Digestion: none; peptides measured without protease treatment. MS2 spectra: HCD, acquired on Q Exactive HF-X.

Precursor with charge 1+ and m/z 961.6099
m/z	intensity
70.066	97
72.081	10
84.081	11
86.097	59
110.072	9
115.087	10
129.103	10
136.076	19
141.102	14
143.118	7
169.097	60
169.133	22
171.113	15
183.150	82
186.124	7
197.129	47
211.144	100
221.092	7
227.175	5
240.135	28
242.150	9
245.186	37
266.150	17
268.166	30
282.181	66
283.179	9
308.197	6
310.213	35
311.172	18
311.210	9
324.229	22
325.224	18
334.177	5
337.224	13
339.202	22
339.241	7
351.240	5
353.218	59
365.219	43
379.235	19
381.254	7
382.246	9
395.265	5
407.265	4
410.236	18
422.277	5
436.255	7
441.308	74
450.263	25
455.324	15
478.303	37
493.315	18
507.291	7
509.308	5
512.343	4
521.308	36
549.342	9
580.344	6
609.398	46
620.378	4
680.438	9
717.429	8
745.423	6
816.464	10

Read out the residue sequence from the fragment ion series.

A neutral mass of 960.603 Da follows from the precursor at m/z 961.6099 with charge 1+.

y ladder (C-terminus first), start = water + proton (19.018):
y2 245.186: +226.168 = a gap consistent with L/I + L/I
y4 441.308: +196.122 = possibly P + V (order not shown)
y5 512.343: +71.035 = A
y6 609.398: +97.055 = P
y7 680.438: +71.040 = A
Subtracting the last y ion from MH+: 281.17 = a gap, left open

Here is the b series, read from the N-terminus and starting from a proton (1.007):
b2 211.144: +210.137 = possibly L/I + P (order not shown)
b3 282.181: +71.037 = A
b4 353.218: +71.037 = A
b6 521.308: +168.090 = possibly A + P (order not shown)
b8 717.429: +196.121 = possibly P + V (order not shown)
Taking water and the last b ion from MH+ leaves 226.17 = a gap consistent with L/I + L/I

These steps get as far as <gap 210.137>AAPA<gap 196.121><gap 226.168>, leaving the gaps open.

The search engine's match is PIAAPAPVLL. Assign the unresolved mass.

- PI: calculated 210.137, observed 210.137
- PV: calculated 196.121, observed 196.121
- LL: calculated 226.168, observed 226.168
Total: 960.601 Da calculated, 960.603 Da from the precursor.

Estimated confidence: firm
Ion assignments:
ion	m/z
P immonium	70.07
V immonium	72.08
L/I immonium	86.10
int(AP-CO)	141.10
int(AP)	169.10
int(PV-CO)	169.13
a2	183.15
int(PV)	197.13
b2	211.14
y2-H2O	227.18
int(AAP)	240.14
y2	245.19
int(PAP)	266.15
int(APV)	268.17
b3	282.18
int(PVL)	310.21
int(AAPA)	311.17
a4	325.22
b4	353.22
int(PAPV)	365.22
y4	441.31
int(PAPVL)	478.30
a6	493.32
y5	512.34
b6	521.31
y6	609.40
y7	680.44
b8	717.43